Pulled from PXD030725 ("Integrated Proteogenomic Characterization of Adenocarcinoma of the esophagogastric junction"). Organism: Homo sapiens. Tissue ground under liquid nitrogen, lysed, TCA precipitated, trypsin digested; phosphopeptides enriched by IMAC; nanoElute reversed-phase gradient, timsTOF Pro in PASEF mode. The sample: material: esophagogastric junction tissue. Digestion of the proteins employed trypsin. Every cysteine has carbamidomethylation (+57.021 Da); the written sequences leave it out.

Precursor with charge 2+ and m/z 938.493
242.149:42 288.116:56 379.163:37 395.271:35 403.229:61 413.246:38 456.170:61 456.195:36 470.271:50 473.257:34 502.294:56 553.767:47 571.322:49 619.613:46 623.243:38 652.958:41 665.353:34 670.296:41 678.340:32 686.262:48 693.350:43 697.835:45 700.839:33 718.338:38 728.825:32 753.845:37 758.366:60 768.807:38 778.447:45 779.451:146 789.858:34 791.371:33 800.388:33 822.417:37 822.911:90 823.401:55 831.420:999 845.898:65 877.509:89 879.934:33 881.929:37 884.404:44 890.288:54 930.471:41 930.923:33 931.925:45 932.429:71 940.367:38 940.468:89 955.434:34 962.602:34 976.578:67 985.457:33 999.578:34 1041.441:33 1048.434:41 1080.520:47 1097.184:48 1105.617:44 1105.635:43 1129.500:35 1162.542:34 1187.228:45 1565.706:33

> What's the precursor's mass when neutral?
Take the m/z, subtract 1.00728, multiply what remains by 2, and you get 1874.971 Da.

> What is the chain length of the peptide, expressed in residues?
Number of residues: 16.

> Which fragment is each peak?
403.229 y3 +VER, 502.294 y4 +V, 665.353 y5 +Y, 778.447 y6 +I, 877.509 y7 +V, 976.578 y8 +V, 1105.617 y9 +E, 831.420 y14 2+, 670.296 b6, 822.417 y14-H2O 2+, 822.911 y14-NH3 2+, 1080.520 b10-H2O, 456.170 int PDDQ, 686.262 int PDDQTE

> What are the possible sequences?
TLPDDQTEVVIYVVER
Estimated probability: 0.99

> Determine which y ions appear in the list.
y3, y4, y5, y6, y7, y8, y9 and y14.

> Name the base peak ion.
The annotation at m/z 831.420 is y14 2+, which stands for the last 14 residues (PDDQTEVVIYVVER), charge 2+.

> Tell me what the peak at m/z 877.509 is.
m/z 877.509 = y7; the last 7 residues (VIYVVER), charge 1+.

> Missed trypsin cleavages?
The peptide contains none.